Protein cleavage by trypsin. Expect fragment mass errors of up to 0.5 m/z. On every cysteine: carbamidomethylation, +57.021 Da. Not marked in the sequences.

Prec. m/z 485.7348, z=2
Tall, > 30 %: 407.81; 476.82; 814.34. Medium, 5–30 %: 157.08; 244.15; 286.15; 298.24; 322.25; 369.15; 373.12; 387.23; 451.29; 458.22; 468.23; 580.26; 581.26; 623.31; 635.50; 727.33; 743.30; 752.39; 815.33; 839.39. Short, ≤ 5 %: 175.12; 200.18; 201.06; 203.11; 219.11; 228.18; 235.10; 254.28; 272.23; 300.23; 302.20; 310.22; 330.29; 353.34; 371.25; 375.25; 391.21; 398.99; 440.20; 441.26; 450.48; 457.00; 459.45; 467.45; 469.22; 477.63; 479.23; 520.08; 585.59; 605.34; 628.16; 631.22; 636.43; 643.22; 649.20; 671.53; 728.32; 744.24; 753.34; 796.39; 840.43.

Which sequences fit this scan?
GVSFEEFR [0.99]

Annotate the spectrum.
y1: 175.12
b3: 244.15
y2: 322.25
b4-H2O: 373.12
b4: 391.21
y6++: 407.81
y3: 451.29
p-H2O++: 476.82
y4: 580.26
y4 isotope: 581.26
b6-H2O: 631.22
b6: 649.20
y5: 727.33
y5 isotope: 728.32
y6: 814.34
y6 isotope: 815.33

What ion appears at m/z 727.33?
The ion at m/z 727.33 is y5, corresponding to the last 5 residues (FEEFR), charge 1+.

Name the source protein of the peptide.
EF-hand domain-containing family member A2 (CGI_10028181, K1R8A2), residues 545 to 552; number of other genes with the same peptide: 7.